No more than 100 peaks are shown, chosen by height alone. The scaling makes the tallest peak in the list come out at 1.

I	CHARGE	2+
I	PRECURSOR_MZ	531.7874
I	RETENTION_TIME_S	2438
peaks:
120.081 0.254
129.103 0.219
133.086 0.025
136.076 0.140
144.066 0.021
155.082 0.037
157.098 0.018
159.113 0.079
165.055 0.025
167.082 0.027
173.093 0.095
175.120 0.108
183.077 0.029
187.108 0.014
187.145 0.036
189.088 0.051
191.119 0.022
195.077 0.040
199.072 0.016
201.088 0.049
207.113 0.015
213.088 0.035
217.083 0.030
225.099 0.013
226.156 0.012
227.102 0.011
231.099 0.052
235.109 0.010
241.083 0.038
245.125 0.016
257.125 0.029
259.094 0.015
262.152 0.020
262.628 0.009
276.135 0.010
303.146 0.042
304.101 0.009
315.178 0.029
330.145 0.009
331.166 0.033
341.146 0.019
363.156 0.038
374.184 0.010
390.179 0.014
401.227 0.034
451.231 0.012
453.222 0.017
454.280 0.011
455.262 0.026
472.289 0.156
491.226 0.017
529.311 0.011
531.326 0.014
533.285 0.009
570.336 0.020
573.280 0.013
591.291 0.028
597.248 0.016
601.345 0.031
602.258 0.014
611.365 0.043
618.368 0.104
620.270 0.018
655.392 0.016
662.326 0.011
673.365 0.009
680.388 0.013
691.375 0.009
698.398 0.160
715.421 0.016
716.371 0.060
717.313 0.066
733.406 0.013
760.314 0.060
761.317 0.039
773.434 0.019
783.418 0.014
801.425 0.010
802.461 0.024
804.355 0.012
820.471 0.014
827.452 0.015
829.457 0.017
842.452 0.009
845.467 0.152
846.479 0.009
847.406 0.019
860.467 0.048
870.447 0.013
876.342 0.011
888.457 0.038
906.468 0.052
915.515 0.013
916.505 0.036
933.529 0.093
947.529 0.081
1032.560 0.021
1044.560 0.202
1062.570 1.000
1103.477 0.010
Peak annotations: 1062.57 p, 120.08 immonium F, 698.40 y6-NH3, 472.29 y4, 845.47 y7-NH3, 175.12 y1, 173.09 a2, 933.53 y8, 201.09 b2, 860.47 a8, 611.37 y5-NH3, 888.46 b8, 916.51 y8-NH3, 183.08 b2-H2O, 591.29 b5, 455.26 y4-NH3, 262.15 y2, 773.43 a7, 715.42 y6, 245.13 y2-NH3, 783.42 b7-H2O, 573.28 b5-H2O, 915.52 y8-H2O, 870.45 b8-H2O, 454.28 y4-H2O, 801.43 b7, 330.15 b3-H2O
Shortlist:
1) EAFSRPLSR [99%]
PTMs: none | Elemental formula: C46H75N15O14 | Theoretical neutral mass: 1061.5618 Da | Precursor mass error: -1.5 ppm | Share of listed intensity explained: 51% | Bonds covered: 6 of 8 | Source protein: Outer mitochondrial transmembrane helix translocase (ATAD1, Q8NBU5) | Organism: Homo sapiens | Order not shown by the fragments: S4-R5, P6-L7

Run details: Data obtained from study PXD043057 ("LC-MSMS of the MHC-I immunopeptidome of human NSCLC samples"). Biological source: Homo sapiens. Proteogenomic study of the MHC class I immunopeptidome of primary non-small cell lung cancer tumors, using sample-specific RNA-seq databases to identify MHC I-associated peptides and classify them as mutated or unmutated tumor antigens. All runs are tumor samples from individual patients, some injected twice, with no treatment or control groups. Experimental condition: material: lung tumor tissue; clinical group: non-small cell lung carcinoma; extract: MHC class I immunoprecipitation (W6/32), eluted peptides. Peptides analyzed as is, no protease digest. The experiment used orbitrap as its mass spectrometer.